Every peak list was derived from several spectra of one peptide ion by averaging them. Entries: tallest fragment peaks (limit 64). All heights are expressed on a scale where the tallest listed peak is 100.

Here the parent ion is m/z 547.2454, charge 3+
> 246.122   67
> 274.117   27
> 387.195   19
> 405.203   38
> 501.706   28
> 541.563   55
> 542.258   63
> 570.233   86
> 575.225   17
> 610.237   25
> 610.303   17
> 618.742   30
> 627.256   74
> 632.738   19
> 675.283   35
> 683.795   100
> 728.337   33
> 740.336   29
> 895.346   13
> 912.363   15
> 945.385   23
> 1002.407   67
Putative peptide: C[+57.0215]LINHGGC[+57.0215]WHETR
How sure: 99%
Molecular formula: C68H102N24O20S2
Calculated mass: 1638.7144 Da
Backbone bonds with an ion: 9 of 12
Marked peaks: {"405.20": "y3", "542.26": "y4", "728.34": "y5", "945.39": "y7", "1002.41": "y8", "501.71": "y8(2+)", "570.23": "y9(2+)", "627.26": "y10(2+)", "683.80": "y11(2+)", "740.34": "y12(2+)", "274.12": "b2", "387.20": "b3", "912.36": "b8", "618.74": "y10-NH3(2+)", "675.28": "y11-NH3(2+)", "895.35": "b8-NH3", "246.12": "a2", "541.56": "parent-NH3(3+)"}

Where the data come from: Species: Zea mays. Note that fragmentation was by CID.